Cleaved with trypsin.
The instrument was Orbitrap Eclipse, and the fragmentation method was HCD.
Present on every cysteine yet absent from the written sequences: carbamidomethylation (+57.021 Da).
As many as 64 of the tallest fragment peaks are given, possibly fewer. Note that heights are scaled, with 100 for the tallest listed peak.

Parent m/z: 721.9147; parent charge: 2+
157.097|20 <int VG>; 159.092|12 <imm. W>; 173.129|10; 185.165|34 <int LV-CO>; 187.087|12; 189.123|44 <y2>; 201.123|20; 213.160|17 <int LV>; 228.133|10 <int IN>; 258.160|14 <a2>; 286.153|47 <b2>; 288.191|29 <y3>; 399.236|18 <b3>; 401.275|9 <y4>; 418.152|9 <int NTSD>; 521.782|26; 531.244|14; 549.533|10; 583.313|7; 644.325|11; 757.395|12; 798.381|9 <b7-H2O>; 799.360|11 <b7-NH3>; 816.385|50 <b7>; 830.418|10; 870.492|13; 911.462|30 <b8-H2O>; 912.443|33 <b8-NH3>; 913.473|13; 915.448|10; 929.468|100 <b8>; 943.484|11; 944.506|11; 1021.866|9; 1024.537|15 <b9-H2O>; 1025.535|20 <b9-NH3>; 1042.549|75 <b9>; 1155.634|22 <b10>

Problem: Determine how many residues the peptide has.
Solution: A total of 13 residues.

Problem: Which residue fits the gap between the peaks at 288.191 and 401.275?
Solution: gap=113.084; residue=leucine or isoleucine (L/I); residue mass=113.084

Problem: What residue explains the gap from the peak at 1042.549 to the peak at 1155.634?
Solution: They sit 113.085 apart, and that matches leucine or isoleucine (L/I) (residue mass 113.084).

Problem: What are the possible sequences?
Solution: VWINTSDIILVGL [very strong, 99%]